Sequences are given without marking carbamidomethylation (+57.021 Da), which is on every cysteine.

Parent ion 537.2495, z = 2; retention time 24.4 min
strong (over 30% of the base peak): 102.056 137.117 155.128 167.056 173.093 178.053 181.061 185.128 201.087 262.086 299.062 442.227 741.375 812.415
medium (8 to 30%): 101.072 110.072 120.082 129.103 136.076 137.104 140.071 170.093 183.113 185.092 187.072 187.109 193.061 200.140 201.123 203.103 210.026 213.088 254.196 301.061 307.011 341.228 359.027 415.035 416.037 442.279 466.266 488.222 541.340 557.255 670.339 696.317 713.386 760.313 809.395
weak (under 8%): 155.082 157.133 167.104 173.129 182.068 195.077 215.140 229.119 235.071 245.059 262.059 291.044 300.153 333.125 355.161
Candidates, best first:
1) NM(ox)AALDAADR(+10) (secure, 99%)
Calculated mass: 1072.4847 Da | Error: -0.2 ppm | Explained intensity: 21% | Bonds covered: 7 of 9 | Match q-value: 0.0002 | Protein match: CDP-diacylglycerol--inositol 3-phosphatidyltransferase (CDIPT, O14735) | Residues: 200-209 | Neutral mass: 1072.484 Da
Annotated peaks:
mz,ion
185.128,y1
300.153,y2
442.227,y4
557.255,y5
670.339,y6
741.375,y7
812.415,y8
262.086,b2
333.125,b3
245.059,b2-17

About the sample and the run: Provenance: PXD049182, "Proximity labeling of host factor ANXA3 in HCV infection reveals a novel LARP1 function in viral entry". The peptides come from proteins digested with trypsin. Spectra were recorded on Q Exactive using HCD fragmentation.